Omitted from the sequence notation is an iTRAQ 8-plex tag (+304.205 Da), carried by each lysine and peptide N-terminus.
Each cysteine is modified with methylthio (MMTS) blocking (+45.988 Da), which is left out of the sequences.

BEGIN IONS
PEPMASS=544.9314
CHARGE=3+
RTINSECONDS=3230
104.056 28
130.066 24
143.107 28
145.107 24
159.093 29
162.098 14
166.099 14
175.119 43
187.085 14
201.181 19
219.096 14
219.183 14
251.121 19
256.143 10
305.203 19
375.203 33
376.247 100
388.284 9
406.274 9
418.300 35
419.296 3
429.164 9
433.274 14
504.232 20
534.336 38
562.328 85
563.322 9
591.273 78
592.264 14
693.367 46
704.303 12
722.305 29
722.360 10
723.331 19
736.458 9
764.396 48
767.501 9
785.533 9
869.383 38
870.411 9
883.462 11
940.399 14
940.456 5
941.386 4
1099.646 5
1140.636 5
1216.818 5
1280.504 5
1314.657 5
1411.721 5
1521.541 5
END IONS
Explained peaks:
175.119: y1
375.203: y3
504.232: y4
591.273: y5
722.305: y6
869.383: y7
376.247: b1
562.328: b2
693.367: b3
764.396: b4
704.303: y6-18
534.336: a2
159.093: Imm-W
Candidate peptides:
1. AWMAFMSEAER, probability 0.99
Modified residues: only the fixed ones
Molecular formula: C65[13C]7H109N18[15N]O20S2
Precursor mass error: -1.2 ppm
Explained intensity: 55%
Source protein: Protein kinase C and casein kinase substrate in neurons protein 2 (PACSIN2, Q9UNF0)
Protein positions: 82-92
Organism: Homo sapiens

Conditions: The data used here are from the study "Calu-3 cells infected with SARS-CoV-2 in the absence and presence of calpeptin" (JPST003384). Species: Homo sapiens. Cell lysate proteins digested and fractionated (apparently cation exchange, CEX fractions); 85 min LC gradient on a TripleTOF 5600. Proteolysis: trypsin. The measurements were made on TripleTOF 5600.